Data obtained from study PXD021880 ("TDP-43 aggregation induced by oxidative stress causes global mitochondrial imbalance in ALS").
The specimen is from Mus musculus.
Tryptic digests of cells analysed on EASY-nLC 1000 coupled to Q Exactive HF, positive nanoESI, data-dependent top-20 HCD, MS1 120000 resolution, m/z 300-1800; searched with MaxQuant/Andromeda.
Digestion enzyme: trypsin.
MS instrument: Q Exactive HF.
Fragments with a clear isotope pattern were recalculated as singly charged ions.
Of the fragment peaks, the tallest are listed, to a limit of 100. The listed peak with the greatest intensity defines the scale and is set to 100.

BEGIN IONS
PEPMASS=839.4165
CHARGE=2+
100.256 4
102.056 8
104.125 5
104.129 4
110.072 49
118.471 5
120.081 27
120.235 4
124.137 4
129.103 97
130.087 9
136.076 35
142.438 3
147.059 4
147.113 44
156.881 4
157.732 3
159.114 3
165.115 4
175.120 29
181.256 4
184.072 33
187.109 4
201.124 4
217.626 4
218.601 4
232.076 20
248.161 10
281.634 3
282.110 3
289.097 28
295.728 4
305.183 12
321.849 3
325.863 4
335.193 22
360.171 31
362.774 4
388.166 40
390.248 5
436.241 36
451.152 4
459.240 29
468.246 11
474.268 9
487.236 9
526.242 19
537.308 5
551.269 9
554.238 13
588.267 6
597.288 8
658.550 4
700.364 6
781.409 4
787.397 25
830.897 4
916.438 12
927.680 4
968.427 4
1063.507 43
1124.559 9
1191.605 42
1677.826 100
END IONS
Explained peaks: 175.120 (y1+ +R) | 474.268 (y4+ +VAE) | 700.364 (y6+ +PE) | 787.397 (y7+ +S) | 916.438 (y8+ +E) | 1063.507 (y9+ +F) | 1191.605 (y10+ +K) | 232.076 (b2+ +GC[Propionamide]) | 289.097 (b3+ +G) | 388.166 (b4+ +V) | 487.236 (b5+ +V) | 360.171 (a4+) | 459.240 (a5+) | 1677.826 (parent+) | 102.056 (imm. E) | 120.081 (imm. F)
ID: GC[Propionamide]GVVKFESPEVAER
Probability: 75%
Other possibilities: none of these (prob. 25%)
Observed mass: 1676.818 Da